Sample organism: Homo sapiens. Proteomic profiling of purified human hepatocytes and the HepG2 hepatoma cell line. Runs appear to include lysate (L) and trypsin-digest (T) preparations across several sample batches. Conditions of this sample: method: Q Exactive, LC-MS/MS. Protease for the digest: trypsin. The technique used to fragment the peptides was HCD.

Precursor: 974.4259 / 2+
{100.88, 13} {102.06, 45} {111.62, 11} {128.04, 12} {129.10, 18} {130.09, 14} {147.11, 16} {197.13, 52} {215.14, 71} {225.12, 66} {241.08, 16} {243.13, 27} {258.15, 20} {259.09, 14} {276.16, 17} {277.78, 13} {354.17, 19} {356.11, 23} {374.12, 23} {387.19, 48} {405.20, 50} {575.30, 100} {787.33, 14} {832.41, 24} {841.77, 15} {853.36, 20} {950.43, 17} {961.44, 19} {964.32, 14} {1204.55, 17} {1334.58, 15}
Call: ELENEEN[Deamidated]QEEQGLEEK, 0.50; alternatively ELENEENQ[Deamidated]EEQGLEEK, 0.35; alternatively ELEN[Deamidated]EENQEEQGLEEK, 0.10
Source protein: Protein NOXP20 (FAM114A1, Q8IWE2); Observed mass: 1946.837 Da
Fragment assignments, taking the likeliest candidate: a1 (102.06), y1-H2O (129.10), y1-NH3 (130.09), y1 (147.11), a2 (215.14), b2-H2O (225.12), int EE-H2O (241.08), b2 (243.13), y2-H2O (258.15), int EE (259.09), y2 (276.16), b3-H2O (354.17), int EEN[Deamidated]-H2O (356.11), int EEN[Deamidated] (374.12), y3-H2O (387.19), y3 (405.20), y5 (575.30), y7 (832.41), y14²⁺ (853.36)